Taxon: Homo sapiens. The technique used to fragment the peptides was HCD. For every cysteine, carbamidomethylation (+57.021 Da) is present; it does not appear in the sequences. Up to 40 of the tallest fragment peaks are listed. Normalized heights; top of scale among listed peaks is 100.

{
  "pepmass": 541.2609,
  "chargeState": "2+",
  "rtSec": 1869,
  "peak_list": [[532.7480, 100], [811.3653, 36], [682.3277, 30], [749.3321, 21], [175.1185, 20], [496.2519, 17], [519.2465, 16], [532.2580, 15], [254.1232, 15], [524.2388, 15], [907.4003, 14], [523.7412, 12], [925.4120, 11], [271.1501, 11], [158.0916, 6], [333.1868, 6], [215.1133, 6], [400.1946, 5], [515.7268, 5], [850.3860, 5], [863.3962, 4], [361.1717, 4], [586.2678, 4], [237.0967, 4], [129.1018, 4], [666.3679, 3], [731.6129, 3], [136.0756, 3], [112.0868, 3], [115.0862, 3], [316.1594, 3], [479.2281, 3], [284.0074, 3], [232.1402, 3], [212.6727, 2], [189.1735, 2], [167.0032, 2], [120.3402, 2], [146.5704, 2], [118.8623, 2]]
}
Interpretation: NREWYTGR
Match confidence: near certain, 99%
Modifications: none
Theoretical neutral mass: 1080.5101 Da
Observed mass: 1080.507 Da
Fragment matches: imm R-17 112.0868, imm Y 136.0756, y(1)-17 158.0916, y(1) 175.1185, y(2)-17 215.1133, y(2) 232.1402, b(2)-17 254.1232, b(2) 271.1501, y(3)-17 316.1594, y(3) 333.1868, b(3) 400.1946, y(4)-17 479.2281, y(4) 496.2519, parent-18(2+) 532.2580, parent-17(2+) 532.7480, b(4) 586.2678, y(5) 682.3277, b(5) 749.3321, y(6) 811.3653, b(6) 850.3860, b(7) 907.4003